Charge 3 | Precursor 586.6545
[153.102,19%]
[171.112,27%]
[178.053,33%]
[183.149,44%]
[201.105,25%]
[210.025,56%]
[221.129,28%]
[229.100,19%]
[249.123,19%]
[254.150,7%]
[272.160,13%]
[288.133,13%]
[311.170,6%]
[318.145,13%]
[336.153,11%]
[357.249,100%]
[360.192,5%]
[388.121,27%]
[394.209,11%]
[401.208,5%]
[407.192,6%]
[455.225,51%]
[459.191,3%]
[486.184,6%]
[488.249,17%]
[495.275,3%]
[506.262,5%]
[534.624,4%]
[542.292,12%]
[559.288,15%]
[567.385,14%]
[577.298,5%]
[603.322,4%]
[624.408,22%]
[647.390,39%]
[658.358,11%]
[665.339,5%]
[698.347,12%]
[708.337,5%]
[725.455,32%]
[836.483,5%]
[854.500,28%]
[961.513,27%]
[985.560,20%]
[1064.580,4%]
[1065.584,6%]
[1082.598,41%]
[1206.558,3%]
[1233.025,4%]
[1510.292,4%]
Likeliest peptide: AVTFSAVPMETGPIPIK
Assignment confidence: 0.99
Mods: none; Theoretical neutral mass: 1756.9433 Da; Precursor mass error: -1.0 ppm; Intensity explained: 55%; Bond coverage: 10 of 16; From protein: Complement C4 (LOC106573398, A0ABM3EVL7); Residues: 883-899; Precursor neutral mass: 1756.942 Da; Order not shown by the fragments: A1-V2, F4-S5, P8-M9, P13-I14, P15-K17
Marked peaks:
m/z 357.25: y3
m/z 567.39: y5
m/z 624.41: y6
m/z 725.46: y7
m/z 854.50: y8
m/z 1082.60: y10
m/z 171.11: b2
m/z 272.16: b3
m/z 506.26: b5
m/z 577.30: b6
m/z 836.48: y8-H2O
m/z 1064.58: y10-H2O
m/z 153.10: b2-H2O
m/z 254.15: b3-H2O
m/z 488.25: b5-H2O
m/z 559.29: b6-H2O
m/z 658.36: b7-H2O
m/z 201.11: int(PM-CO)
m/z 221.13: int(TF-CO)
m/z 229.10: int(PM)
m/z 249.12: int(TF)
m/z 318.15: int(TFS-H2O)
m/z 336.15: int(TFS)
m/z 407.19: int(TFSA)
m/z 459.19: int(PMET)
m/z 1065.58: y10-H2O iso1

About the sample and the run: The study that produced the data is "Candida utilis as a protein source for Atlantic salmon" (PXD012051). Organism: Salmo salar. Recorded for this sample: material: blood plasma. The peptides come from proteins digested with trypsin. Spectra from Q Exactive.